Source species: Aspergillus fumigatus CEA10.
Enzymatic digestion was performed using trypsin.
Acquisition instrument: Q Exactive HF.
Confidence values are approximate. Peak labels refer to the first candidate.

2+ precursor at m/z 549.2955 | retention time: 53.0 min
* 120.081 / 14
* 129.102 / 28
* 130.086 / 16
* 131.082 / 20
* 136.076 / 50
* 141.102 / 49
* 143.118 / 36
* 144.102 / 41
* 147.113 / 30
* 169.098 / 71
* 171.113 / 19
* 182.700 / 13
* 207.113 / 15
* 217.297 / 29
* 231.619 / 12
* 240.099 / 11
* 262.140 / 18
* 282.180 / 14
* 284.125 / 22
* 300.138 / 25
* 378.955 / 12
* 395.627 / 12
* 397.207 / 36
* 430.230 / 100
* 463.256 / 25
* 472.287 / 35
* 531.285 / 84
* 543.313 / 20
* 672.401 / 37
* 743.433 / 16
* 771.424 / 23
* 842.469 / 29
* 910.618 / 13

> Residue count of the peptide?
A total of 11 residues.

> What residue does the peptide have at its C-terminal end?
That is lysine (K).

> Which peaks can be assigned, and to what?
147.113 = y1 +K | 262.140 = y2 +D | 430.230 = y4 +PA | 543.313 = y5 +I | 771.424 = y7 +LD | 842.469 = y8 +A | 129.102 = y1-H2O | 130.086 = y1-NH3 | 131.082 = a2 | 282.180 = int. PAL | 284.125 = int. PAD | 397.207 = int. PALD

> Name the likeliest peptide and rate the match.
ASPALDIPADK
Probability: 0.99